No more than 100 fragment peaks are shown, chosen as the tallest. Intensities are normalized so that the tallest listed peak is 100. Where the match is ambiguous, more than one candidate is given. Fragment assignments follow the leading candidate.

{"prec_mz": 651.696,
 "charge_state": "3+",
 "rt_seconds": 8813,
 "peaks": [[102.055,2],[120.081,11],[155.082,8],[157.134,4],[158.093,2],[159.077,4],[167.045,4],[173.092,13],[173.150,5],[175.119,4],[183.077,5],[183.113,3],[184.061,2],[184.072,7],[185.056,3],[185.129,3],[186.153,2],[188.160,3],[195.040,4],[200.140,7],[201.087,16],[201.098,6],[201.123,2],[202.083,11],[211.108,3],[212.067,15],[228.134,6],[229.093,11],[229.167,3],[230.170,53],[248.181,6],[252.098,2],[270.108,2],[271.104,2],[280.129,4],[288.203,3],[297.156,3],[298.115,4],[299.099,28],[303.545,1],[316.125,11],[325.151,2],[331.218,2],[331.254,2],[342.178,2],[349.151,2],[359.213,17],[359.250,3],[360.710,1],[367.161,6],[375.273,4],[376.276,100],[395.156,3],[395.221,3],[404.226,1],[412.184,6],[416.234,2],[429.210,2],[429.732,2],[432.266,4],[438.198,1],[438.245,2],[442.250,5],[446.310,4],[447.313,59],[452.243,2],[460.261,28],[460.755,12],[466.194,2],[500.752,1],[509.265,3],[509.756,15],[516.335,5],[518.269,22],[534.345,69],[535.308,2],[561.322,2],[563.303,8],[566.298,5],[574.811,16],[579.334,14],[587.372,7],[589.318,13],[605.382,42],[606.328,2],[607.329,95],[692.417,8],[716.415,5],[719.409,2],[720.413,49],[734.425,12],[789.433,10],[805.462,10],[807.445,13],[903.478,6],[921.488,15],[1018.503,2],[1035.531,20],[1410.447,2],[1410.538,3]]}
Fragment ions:
y1 +K[+229.1629]	376.276
y2 +A	447.313
y3 +S	534.345
y4 +A	605.382
y5 +E	734.425
y6 +A	805.462
b1 +[+229.1629]-E	359.213
b2 +T	460.261
b3 +F	607.329
b4 +I	720.413
b5 +S	807.445
b6 +N	921.488
b7 +N	1035.531
y1-NH3	359.250
y3-H2O	516.335
y4-H2O	587.372
y5-H2O	716.415
b2-H2O	442.250
b3-H2O	589.318
b5-H2O	789.433
b6-H2O	903.478
b7-NH3	1018.503
a1	331.218
a2	432.266
a3	579.334
a4	692.417
internal LA-CO	157.134
internal AS	159.077
internal AE-CO	173.092
internal AE-H2O	183.077
internal IS-H2O	183.113
internal SN-H2O	184.072
internal LA	185.129
internal NL-CO	200.140
internal AE	201.087
internal NN-CO	201.098
internal IS	201.123
internal SN	202.083
internal NL	228.134
internal NN	229.093
internal SNN-H2O	298.115
internal SNN	316.125
internal NNL	342.178
internal ISNN	429.210
immonium E	102.055
immonium F	120.081
whole tag	230.170
ID: [+229.1629]-ETFISNNLAEASAK[+229.1629], 99%
Formula: C80[13C]8H143N19[15N]2O28
Intensity explained: 76%
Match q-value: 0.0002
Source protein: ATP synthase subunit b', chloroplastic (atpF2, Q4G3A0)
Order not shown by the fragments: none

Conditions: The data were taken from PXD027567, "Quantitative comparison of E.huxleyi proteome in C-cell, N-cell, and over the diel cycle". Material from Emiliania huxleyi was analysed. Protease for the digest: trypsin. How were the spectra acquired? On Q Exactive HF, using HCD.